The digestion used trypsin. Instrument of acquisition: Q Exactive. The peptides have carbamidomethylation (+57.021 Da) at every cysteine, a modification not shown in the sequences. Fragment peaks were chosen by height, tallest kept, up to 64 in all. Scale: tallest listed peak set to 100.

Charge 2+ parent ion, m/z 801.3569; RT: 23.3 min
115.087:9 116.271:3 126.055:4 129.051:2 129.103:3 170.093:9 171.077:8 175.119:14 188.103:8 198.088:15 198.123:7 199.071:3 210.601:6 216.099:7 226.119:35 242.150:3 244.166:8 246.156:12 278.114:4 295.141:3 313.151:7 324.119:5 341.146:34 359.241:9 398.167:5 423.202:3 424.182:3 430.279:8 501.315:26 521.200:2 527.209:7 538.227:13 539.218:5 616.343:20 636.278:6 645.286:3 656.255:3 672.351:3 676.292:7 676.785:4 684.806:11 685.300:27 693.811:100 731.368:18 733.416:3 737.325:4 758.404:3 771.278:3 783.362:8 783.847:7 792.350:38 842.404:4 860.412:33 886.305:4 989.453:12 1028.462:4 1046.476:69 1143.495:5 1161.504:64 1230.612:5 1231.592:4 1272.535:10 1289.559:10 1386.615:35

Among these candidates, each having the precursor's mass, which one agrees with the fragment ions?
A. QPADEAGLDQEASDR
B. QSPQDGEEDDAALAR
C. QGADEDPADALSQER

It's B: QSPQDGEEDDAALAR. Matching b and y ions: 3 for A, 18 for B and 2 for C.

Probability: 99%
Peak annotations: 175.119: y1; 188.103: a2; 198.088: b2-H2O; 198.123: internal PQ-CO; 199.071: b2-NH3; 216.099: b2; 226.119: internal PQ; 246.156: y2; 295.141: b3-H2O; 313.151: b3; 341.146: internal PQD; 359.241: y3; 398.167: internal PQDG; 423.202: b4-H2O; 424.182: b4-NH3; 430.279: y4; 501.315: y5; 527.209: internal PQDGE; 538.227: b5-H2O; 616.343: y6; 636.278: y12-H2O++; 645.286: y12++; 656.255: internal PQDGEE; 684.806: y13-H2O++; 685.300: y13-NH3++; 693.811: y13++; 731.368: y7; 737.325: y14++; 792.350: p-H2O++; 842.404: y8-H2O; 860.412: y8; 989.453: y9; 1028.462: y10-H2O; 1046.476: y10; 1143.495: y11-H2O; 1161.504: y11; 1272.535: y12-NH3; 1289.559: y12; 1386.615: y13